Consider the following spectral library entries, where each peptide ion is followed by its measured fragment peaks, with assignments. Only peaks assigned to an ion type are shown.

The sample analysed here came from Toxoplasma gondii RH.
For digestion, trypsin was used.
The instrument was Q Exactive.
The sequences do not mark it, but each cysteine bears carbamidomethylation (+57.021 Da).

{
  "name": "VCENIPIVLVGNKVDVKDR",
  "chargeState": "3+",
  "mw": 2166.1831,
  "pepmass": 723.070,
  "mz_values": [175.119,232.111,260.107,310.213,404.123,423.299,503.196,517.312,632.336,671.388,731.406,776.467,1030.565,1129.644,1242.714],
  "intensity_values": [896,248,756,831,571,441,265,386,127,154,124,956,999,556,488],
  "label": ["y1","a2","b2","int. PIV","int. CEN","int. IPIV","b4","y4","y5","y12^2+","y6","y14^2+","y9","y10","y11"]
}
Confidence: 0.99

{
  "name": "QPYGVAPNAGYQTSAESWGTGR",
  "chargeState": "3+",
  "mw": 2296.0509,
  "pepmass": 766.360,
  "mz_values": [159.092,175.120,193.097,208.109,209.093,212.103,221.092,230.115,232.141,283.141,292.130,333.188,340.164,372.157,390.210,429.177,503.229,527.263,528.246,576.289,598.299,616.308,631.288,663.322,792.364,809.394,827.403,863.401,880.429,881.425,898.442,937.454,950.435,955.462,1051.478,1100.510,1118.520,1161.522,1162.516,1179.544,1399.637],
  "intensity_values": [170,200,256,72,61,446,184,69,198,245,206,151,185,170,627,424,113,141,590,379,354,316,67,943,763,175,221,619,63,65,71,329,999,520,950,134,127,179,281,408,66],
  "label": ["Imm-W","y1","int. YG-CO","b2-H2O","b2-NH3","int. PN","int. YG","int. QT","y2","int. APN","int. YQ","y3","int. PNAG","b3-NH3","y4","b4-NH3","int. PNAGY","b5-H2O","b5-NH3","y5","b6-H2O","b6","int. PNAGYQ","y6","y7","b8-H2O","b8","y8","b9-H2O","b9-NH3","b9","b10-H2O","y9","b10","y10","b11-H2O","b11","y11-H2O","y11-NH3","y11","y13"]
}
Confidence: 0.99